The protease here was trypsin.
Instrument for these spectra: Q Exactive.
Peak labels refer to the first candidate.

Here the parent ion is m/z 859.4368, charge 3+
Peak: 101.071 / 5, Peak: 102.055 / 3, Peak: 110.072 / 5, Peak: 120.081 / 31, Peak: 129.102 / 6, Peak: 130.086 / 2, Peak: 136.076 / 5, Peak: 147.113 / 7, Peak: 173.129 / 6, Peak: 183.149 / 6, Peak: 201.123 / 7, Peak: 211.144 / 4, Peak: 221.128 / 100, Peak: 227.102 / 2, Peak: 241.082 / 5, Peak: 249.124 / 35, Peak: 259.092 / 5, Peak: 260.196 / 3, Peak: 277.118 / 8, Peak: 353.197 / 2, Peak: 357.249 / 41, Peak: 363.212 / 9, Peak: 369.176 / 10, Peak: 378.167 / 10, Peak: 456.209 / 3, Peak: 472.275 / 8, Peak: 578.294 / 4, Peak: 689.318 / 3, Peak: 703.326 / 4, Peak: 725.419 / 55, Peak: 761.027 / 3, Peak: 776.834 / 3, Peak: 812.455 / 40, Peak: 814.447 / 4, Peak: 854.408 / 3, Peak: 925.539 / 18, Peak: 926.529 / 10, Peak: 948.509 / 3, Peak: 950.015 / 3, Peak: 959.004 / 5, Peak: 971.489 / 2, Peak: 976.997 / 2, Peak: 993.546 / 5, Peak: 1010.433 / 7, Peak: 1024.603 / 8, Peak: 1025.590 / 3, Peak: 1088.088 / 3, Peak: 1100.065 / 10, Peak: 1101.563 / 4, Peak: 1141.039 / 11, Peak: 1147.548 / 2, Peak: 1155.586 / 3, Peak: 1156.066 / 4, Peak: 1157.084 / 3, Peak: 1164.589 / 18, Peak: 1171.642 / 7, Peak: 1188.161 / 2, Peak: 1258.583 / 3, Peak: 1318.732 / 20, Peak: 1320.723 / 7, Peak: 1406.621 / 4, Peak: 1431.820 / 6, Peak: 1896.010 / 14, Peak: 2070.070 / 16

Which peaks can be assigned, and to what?
147.113 is y1, 260.196 is y2, 357.249 is y3, 472.275 is y4, 725.419 is y7, 363.212 is y7++, 812.455 is y8, 925.539 is y9, 1024.603 is y10, 1318.732 is y12, 1431.820 is y13, 1896.010 is y17, 948.509 is y17++, 2070.070 is y19, 1100.065 is y20++, 1164.589 is y21++, 249.124 is b2, 378.167 is b3, 703.326 is b12++, 129.102 is y1-H2O, 130.086 is y1-NH3, 1155.586 is y21-H2O++, 1156.066 is y21-NH3++, 221.128 is a2, 173.129 is internal-LS-CO, 183.149 is internal-PL-CO, 201.123 is internal-LS, 211.144 is internal-PL, 227.102 is internal-PE, 241.082 is internal-EE-H2O, 259.092 is internal-EE, 277.118 is internal-FE, 369.176 is internal-PGVD, 578.294 is internal-PETHI, 102.055 is Imm-E, 110.072 is Imm-H, 120.081 is Imm-F

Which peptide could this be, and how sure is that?
TFEESSPETHIFFVLSPGVDPLK
Confidence in the match: 0.99

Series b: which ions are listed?
b2, b3 and b12.

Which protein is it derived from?
Male fertility factor kl5 (kl-5, Q5LJN5), residues 3961 to 3983.

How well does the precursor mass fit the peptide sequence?
Computed m/z 859.4355, giving +1.5 ppm error.